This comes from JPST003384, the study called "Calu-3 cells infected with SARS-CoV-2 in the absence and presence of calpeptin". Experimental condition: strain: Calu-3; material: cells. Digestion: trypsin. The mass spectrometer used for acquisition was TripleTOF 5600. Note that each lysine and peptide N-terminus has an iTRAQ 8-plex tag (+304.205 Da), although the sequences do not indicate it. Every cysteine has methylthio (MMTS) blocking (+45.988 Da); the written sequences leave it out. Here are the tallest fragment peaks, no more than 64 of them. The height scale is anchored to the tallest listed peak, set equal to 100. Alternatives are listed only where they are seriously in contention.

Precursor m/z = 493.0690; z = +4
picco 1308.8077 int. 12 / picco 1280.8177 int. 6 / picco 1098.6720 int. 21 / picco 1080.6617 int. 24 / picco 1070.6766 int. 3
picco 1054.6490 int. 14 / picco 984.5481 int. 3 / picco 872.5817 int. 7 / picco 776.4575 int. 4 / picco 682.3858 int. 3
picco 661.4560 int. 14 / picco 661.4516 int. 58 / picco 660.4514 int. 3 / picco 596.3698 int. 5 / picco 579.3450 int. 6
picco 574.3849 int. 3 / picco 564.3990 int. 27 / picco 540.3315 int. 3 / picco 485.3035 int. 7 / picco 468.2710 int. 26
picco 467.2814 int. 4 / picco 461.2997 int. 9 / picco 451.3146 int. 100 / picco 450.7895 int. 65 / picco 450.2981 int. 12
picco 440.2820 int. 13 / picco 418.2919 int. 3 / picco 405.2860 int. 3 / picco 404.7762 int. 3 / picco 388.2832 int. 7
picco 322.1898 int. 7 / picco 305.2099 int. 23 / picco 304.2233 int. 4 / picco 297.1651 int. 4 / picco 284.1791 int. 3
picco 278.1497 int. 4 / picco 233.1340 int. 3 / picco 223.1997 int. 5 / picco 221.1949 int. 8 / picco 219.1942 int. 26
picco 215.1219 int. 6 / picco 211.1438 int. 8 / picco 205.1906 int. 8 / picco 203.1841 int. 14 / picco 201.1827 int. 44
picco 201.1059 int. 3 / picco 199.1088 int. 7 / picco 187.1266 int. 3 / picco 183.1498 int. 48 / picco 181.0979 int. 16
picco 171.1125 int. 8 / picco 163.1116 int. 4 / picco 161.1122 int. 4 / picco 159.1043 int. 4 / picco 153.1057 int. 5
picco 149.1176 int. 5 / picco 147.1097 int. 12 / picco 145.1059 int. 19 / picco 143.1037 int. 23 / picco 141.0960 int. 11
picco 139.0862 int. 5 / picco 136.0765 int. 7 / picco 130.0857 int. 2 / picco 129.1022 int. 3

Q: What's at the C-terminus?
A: K = lysine.

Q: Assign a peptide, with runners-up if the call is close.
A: YKPTPIPIK (very strong)

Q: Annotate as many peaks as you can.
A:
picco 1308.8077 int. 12 b6 / picco 1280.8177 int. 6 a6 / picco 1098.6720 int. 21 b4 / picco 1080.6617 int. 24 b4-18 / picco 1070.6766 int. 3 a4
picco 1054.6490 int. 14 ? / picco 984.5481 int. 3 ? / picco 872.5817 int. 7 a2 / picco 776.4575 int. 4 ? / picco 682.3858 int. 3 ?
picco 661.4560 int. 14 y3 / picco 661.4516 int. 58 ? / picco 660.4514 int. 3 ? / picco 596.3698 int. 5 ? / picco 579.3450 int. 6 ?
picco 574.3849 int. 3 ? / picco 564.3990 int. 27 y2 / picco 540.3315 int. 3 ? / picco 485.3035 int. 7 ? / picco 468.2710 int. 26 b1
picco 467.2814 int. 4 ? / picco 461.2997 int. 9 ? / picco 451.3146 int. 100 y1 / picco 450.7895 int. 65 b2(2+) / picco 450.2981 int. 12 ?
picco 440.2820 int. 13 a1 / picco 418.2919 int. 3 ? / picco 405.2860 int. 3 ? / picco 404.7762 int. 3 ? / picco 388.2832 int. 7 ?
picco 322.1898 int. 7 ? / picco 305.2099 int. 23 cleaved tag / picco 304.2233 int. 4 ? / picco 297.1651 int. 4 ? / picco 284.1791 int. 3 ?
picco 278.1497 int. 4 ? / picco 233.1340 int. 3 ? / picco 223.1997 int. 5 ? / picco 221.1949 int. 8 ? / picco 219.1942 int. 26 ?
picco 215.1219 int. 6 ? / picco 211.1438 int. 8 ? / picco 205.1906 int. 8 ? / picco 203.1841 int. 14 ? / picco 201.1827 int. 44 ?
picco 201.1059 int. 3 ? / picco 199.1088 int. 7 ? / picco 187.1266 int. 3 ? / picco 183.1498 int. 48 ? / picco 181.0979 int. 16 ?
picco 171.1125 int. 8 ? / picco 163.1116 int. 4 ? / picco 161.1122 int. 4 ? / picco 159.1043 int. 4 ? / picco 153.1057 int. 5 ?
picco 149.1176 int. 5 ? / picco 147.1097 int. 12 ? / picco 145.1059 int. 19 ? / picco 143.1037 int. 23 ? / picco 141.0960 int. 11 ?
picco 139.0862 int. 5 ? / picco 136.0765 int. 7 Y immonium / picco 130.0857 int. 2 ? / picco 129.1022 int. 3 ?

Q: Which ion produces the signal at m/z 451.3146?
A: The signal at m/z 451.3146 is annotated y1: the last residue (K), charge 1+.

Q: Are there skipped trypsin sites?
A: No site was missed.